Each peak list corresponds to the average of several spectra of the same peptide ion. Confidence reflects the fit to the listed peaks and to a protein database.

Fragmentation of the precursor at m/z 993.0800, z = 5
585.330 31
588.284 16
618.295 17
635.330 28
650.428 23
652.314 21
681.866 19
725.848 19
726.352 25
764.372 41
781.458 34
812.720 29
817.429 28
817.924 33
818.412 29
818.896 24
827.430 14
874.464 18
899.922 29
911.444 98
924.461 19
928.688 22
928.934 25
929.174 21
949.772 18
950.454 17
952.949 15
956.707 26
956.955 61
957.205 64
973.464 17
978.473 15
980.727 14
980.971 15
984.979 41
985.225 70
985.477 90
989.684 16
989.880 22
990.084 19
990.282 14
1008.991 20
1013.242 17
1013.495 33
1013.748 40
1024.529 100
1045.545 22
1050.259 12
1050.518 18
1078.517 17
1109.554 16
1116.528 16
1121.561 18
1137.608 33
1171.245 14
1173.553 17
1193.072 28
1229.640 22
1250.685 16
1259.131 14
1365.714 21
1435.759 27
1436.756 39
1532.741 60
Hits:
1) KQWHETLHDQFGQYFAVDN[+0.9840]VLYHEKTDHQDLIIFENAAFGR	90%
Formula: C227H322N60O67
Theoretical neutral mass: 4960.3634 Da
Bond coverage: 16 of 40
Species: Escherichia coli
Order taken from the database: K1-D9, G12-Q13, V17-N19, L21-Q29, N36-R41
Annotated peaks:
585.330 31 ?
588.284 16 b_9^2
618.295 17 y_6-NH3
635.330 28 y_6
650.428 23 ?
652.314 21 b_10^2
681.866 19 ?
725.848 19 b_11^2
726.352 25 b_11^2 isotope
764.372 41 y_7
781.458 34 ?
812.720 29 ?
817.429 28 ?
817.924 33 ?
818.412 29 ?
818.896 24 ?
827.430 14 ?
874.464 18 ?
899.922 29 b_14^2
911.444 98 y_8
924.461 19 ?
928.688 22 ?
928.934 25 ?
929.174 21 ?
949.772 18 ?
950.454 17 ?
952.949 15 ?
956.707 26 ?
956.955 61 ?
957.205 64 ?
973.464 17 b_15^2
978.473 15 ?
980.727 14 ?
980.971 15 ?
984.979 41 ?
985.225 70 ?
985.477 90 ?
989.684 16 precursor-NH3^5
989.880 22 precursor-NH3^5 isotope
990.084 19 precursor-NH3^5 2nd isotope
990.282 14 precursor-NH3^5 3rd isotope
1008.991 20 b_16^2
1013.242 17 ?
1013.495 33 ?
1013.748 40 ?
1024.529 100 y_9
1045.545 22 ?
1050.259 12 ?
1050.518 18 ?
1078.517 17 ?
1109.554 16 y_28^3
1116.528 16 ?
1121.561 18 ?
1137.608 33 y_10
1171.245 14 y_30^3
1173.553 17 b_19^2
1193.072 28 ?
1229.640 22 ?
1250.685 16 y_11
1259.131 14 y_21^2
1365.714 21 y_12
1435.759 27 ?
1436.756 39 ?
1532.741 60 ?

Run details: The sample was obtained from Escherichia coli. MS2 fragmentation method: HCD.